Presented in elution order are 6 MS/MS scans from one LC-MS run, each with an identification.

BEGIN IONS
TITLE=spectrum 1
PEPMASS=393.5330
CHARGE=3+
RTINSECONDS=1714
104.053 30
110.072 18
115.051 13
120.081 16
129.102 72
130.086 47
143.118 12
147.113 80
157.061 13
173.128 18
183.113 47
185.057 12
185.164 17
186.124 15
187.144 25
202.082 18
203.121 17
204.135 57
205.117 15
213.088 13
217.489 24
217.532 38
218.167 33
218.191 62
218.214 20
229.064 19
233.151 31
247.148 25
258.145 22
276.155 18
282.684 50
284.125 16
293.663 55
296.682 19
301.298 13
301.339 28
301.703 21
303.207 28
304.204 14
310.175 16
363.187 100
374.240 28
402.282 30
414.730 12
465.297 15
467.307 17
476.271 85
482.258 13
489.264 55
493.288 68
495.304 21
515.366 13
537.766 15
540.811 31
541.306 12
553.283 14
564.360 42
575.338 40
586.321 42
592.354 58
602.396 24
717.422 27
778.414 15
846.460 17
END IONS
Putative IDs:
1) SNMEDSIVRK: 0.99
Peaks accounted for: 147.113 is y1, 402.282 is y3, 515.366 is y4, 602.396 is y5, 301.703 is y5²⁺, 717.422 is y6, 846.460 is y7, 489.264 is y8²⁺, 202.082 is b2, 129.102 is y1-H2O, 130.086 is y1-NH3, 414.730 is y7-H2O²⁺, 537.766 is y9-NH3²⁺, 185.057 is b2-NH3, 104.053 is imm M

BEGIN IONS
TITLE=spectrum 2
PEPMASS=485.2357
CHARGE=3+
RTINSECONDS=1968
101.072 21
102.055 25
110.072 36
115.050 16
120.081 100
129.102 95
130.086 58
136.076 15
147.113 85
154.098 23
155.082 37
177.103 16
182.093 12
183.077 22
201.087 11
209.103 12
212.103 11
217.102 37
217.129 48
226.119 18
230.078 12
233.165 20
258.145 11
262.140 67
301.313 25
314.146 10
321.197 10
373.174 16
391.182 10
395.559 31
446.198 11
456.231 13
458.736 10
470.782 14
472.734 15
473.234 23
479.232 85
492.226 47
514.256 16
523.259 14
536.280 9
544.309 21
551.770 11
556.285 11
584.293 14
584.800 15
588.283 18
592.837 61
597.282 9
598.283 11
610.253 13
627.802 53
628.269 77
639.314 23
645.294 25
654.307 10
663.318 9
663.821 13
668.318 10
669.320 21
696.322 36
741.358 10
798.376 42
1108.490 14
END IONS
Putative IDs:
1) QASSRDLGFTEDK: 0.99
Peaks accounted for: 147.113 is y1, 262.140 is y2, 391.182 is y3, 492.226 is y4, 696.322 is y6, 584.293 is y10²⁺, 627.802 is y11²⁺, 663.318 is y12²⁺, 645.294 is b6, 654.307 is b12²⁺, 129.102 is y1-H2O, 130.086 is y1-NH3, 373.174 is y3-H2O, 182.093 is b2-H2O, 183.077 is b2-NH3, 628.269 is b6-NH3, 314.146 is b6-H2O²⁺, 741.358 is b7-NH3, 798.376 is b8-NH3, 472.734 is b9-H2O²⁺, 523.259 is b10-H2O²⁺, 101.072 is a1, 479.232 is precursor-H2O³⁺, 446.198 is int SSRD, 102.055 is imm E, 120.081 is imm F, 584.800 is y10²⁺ iso1, 663.821 is y12²⁺ iso1

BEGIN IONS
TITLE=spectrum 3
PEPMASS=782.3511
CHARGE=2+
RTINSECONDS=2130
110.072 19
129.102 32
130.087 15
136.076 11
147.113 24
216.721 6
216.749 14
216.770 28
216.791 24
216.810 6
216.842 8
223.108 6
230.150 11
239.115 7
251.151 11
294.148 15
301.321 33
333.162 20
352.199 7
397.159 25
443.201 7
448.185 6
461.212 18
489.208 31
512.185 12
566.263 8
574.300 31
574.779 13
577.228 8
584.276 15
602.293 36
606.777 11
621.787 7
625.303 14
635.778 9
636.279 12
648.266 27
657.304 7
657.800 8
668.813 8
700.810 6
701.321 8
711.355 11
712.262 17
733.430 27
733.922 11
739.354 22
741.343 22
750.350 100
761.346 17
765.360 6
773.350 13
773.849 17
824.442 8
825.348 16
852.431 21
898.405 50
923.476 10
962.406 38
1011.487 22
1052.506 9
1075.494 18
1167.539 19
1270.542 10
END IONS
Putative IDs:
1) YSTHLHLAEDCM[Oxidation]K: 0.99
Peaks accounted for: 147.113 is y1, 294.148 is y2, 397.159 is y3, 512.185 is y4, 712.262 is y6, 825.348 is y7, 962.406 is y8, 1075.494 is y9, 606.777 is y10²⁺, 657.304 is y11²⁺, 700.810 is y12²⁺, 489.208 is b4, 602.293 is b5, 739.354 is b6, 852.431 is b7, 923.476 is b8, 1052.506 is b9, 1167.539 is b10, 584.276 is b10²⁺, 1270.542 is b11, 635.778 is b11²⁺, 129.102 is y1-H2O, 130.087 is y1-NH3, 230.150 is y2-CH4SO, 333.162 is y3-CH4SO, 448.185 is y4-CH4SO, 577.228 is y5-CH4SO, 648.266 is y6-CH4SO, 761.346 is y7-CH4SO, 898.405 is y8-CH4SO, 1011.487 is y9-CH4SO, 574.779 is y10-CH4SO²⁺, 625.303 is y11-CH4SO²⁺, 223.108 is a2, 461.212 is a4, 574.300 is a5, 711.355 is a6, 824.442 is a7, 750.350 is precursor-CH4SO²⁺, 773.350 is precursor-H2O²⁺, 773.849 is precursor-NH3²⁺, 239.115 is int TH, 251.151 is int HL, 352.199 is int THL, 110.072 is imm H, 136.076 is imm Y, 636.279 is b11²⁺ iso1

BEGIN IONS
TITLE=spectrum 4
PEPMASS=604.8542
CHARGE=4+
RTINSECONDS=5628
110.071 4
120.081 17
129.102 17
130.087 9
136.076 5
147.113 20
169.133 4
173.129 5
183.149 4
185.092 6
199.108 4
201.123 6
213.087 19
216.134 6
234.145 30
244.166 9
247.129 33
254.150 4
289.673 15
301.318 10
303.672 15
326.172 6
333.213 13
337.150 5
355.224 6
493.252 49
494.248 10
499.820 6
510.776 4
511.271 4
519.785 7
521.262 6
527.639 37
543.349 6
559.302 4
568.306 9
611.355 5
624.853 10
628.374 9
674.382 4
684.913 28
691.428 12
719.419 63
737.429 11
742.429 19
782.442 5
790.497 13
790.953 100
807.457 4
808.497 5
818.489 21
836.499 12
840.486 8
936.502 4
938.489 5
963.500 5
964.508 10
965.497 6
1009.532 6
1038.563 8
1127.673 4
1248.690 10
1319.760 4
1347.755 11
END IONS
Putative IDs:
1) EPQRLLVPDIQEIRVSPIVSK: 0.99
Peaks accounted for: 147.113 is y1, 234.145 is y2, 333.213 is y3, 543.349 is y5, 499.820 is y9²⁺, 1127.673 is y10, 628.374 is y11²⁺, 684.913 is y12²⁺, 742.429 is y13²⁺, 790.953 is y14²⁺, 527.639 is y14³⁺, 840.486 is y15²⁺, 737.429 is b6, 836.499 is b7, 129.102 is y1-H2O, 130.087 is y1-NH3, 216.134 is y2-H2O, 782.442 is y14-NH3²⁺, 337.150 is b3-H2O, 493.252 is b4-H2O, 247.129 is b4-H2O²⁺, 303.672 is b5-H2O²⁺, 719.419 is b6-H2O, 818.489 is b7-H2O, 199.108 is a2, 185.092 is int SP, 213.087 is int PD, 326.172 is int PDI

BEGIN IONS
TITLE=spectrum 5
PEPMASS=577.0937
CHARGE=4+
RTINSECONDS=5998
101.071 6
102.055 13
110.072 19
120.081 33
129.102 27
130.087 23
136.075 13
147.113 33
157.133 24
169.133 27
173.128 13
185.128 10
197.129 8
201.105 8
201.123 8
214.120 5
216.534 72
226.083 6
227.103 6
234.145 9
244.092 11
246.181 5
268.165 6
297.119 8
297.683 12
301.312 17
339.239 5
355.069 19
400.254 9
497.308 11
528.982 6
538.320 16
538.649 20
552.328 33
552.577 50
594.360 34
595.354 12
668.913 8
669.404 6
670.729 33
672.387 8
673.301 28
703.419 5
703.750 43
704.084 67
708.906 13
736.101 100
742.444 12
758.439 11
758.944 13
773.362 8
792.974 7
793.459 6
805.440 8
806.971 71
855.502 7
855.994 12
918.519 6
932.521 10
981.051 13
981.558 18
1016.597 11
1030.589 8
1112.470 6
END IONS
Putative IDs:
1) VPVNLLRAGRIFVFEPPPGVK: 0.90
Peaks accounted for: 147.113 is y1, 246.181 is y2, 400.254 is y4, 497.308 is y5, 594.360 is y6, 297.683 is y6²⁺, 670.729 is y18³⁺, 703.750 is y19³⁺, 736.101 is y20³⁺, 552.328 is y20⁴⁺, 197.129 is b2, 668.913 is b12²⁺, 1030.589 is b19²⁺, 129.102 is y1-H2O, 130.087 is y1-NH3, 169.133 is a2, 102.055 is imm E, 120.081 is imm F, 552.577 is y20⁴⁺ iso1, 704.084 is y19³⁺ iso1

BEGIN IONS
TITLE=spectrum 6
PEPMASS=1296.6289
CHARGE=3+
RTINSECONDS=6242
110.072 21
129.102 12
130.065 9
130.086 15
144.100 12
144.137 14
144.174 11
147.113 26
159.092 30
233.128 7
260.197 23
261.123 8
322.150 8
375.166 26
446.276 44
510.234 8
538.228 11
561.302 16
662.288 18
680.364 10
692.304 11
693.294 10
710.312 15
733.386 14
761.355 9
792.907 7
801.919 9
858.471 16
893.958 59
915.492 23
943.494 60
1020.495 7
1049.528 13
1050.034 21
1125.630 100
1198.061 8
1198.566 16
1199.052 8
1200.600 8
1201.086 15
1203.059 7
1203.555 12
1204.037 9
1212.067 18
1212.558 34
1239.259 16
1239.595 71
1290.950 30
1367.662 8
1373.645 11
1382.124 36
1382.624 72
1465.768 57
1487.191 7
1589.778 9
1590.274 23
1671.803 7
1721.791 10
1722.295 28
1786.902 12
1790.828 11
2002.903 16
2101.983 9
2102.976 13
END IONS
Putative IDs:
1) ATPYNYPVPVRDDGNMPDVPSHPQDPLGPSLDWLK: 0.90
Peaks accounted for: 147.113 is y1, 260.197 is y2, 446.276 is y3, 561.302 is y4, 858.471 is y7, 915.492 is y8, 1125.630 is y10, 1465.768 is y13, 733.386 is y13²⁺, 801.919 is y14²⁺, 1786.902 is y16, 893.958 is y16²⁺, 943.494 is y17²⁺, 1049.528 is y19²⁺, 1589.778 is y29²⁺, 1239.259 is y33³⁺, 710.312 is b6, 1790.828 is b16, 2002.903 is b18, 2101.983 is b19, 1212.067 is b22²⁺, 1382.124 is b25²⁺, 1487.191 is b27²⁺, 1721.791 is b32²⁺, 129.102 is y1-H2O, 130.086 is y1-NH3, 792.907 is y14-H2O²⁺, 692.304 is b6-H2O, 693.294 is b6-NH3, 1203.059 is b22-H2O²⁺, 1203.555 is b22-NH3²⁺, 1290.950 is precursor-NH3³⁺, 233.128 is int PY-CO, 261.123 is int PY, 322.150 is int PSH, 375.166 is int PYN, 538.228 is int PYNY, 662.288 is int PSHPQD, 110.072 is imm H, 159.092 is imm W, 1050.034 is y19²⁺ iso1, 1382.624 is b25²⁺ iso1, 1590.274 is y29²⁺ iso1, 1722.295 is b32²⁺ iso1, 2102.976 is b19 iso1

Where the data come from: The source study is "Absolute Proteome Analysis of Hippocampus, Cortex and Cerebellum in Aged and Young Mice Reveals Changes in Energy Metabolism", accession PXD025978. In terms of species, the sample is from Mus musculus. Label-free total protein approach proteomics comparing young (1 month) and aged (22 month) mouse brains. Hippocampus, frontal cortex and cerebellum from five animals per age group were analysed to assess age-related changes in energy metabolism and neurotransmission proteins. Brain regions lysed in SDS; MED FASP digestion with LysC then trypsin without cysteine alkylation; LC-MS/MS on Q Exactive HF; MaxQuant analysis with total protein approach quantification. Sample details: strain: C57BL/10J; extract: SDS lysate, MED FASP LysC and trypsin digest. Protease for the digest: trypsin. The measurements used Q Exactive HF as the mass spectrometer and HCD for fragmentation.